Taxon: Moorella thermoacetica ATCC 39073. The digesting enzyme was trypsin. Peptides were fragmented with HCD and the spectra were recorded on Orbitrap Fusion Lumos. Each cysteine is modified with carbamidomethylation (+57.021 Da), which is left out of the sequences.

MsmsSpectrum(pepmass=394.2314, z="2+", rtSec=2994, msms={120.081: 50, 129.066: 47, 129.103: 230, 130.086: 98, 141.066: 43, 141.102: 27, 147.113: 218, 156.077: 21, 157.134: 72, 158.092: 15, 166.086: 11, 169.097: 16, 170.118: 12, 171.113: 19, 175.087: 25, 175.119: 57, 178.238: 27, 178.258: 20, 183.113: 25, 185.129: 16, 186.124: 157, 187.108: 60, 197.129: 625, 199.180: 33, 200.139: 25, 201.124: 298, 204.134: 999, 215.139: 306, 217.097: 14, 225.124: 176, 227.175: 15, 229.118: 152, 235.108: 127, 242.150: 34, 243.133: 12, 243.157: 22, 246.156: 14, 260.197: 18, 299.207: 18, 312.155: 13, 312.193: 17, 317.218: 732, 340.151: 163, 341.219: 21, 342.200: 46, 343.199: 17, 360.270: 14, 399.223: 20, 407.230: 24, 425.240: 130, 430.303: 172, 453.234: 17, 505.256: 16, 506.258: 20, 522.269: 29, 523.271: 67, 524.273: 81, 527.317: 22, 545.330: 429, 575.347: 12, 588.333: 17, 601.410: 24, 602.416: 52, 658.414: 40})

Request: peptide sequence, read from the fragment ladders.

Neutral precursor mass: 786.448 Da, from m/z 394.2314 at charge 2+.

y ions, from the C-terminus, starting at water plus a proton (19.018):
y1 147.113: +128.095 = K
y2 204.134: +57.021 = G
y3 317.218: +113.084 = L/I
y4 430.303: +113.085 = L/I
y5 545.330: +115.027 = D
y6 658.414: +113.084 = L/I
Mass difference, last y ion to MH+: 129.04 = E

ELDILGK is the matched peptide, and its calculated mass is 786.449 Da. Telling L from I takes more than these masses.

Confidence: 0.99
Peak identities: 147.113 y1, 204.134 y2, 317.218 y3, 430.303 y4, 545.330 y5, 658.414 y6, 243.133 b2, 129.103 y1-18, 130.086 y1-17, 186.124 y2-18, 187.108 y2-17, 299.207 y3-18, 527.317 y5-18, 225.124 b2-18, 340.151 b3-18, 453.234 b4-18, 215.139 a2, 171.113 LG internal, 199.180 IL-28 internal, 201.124 LD-28 internal, 227.175 IL internal, 229.118 LD internal, 342.200 LDI internal, 399.223 DILG internal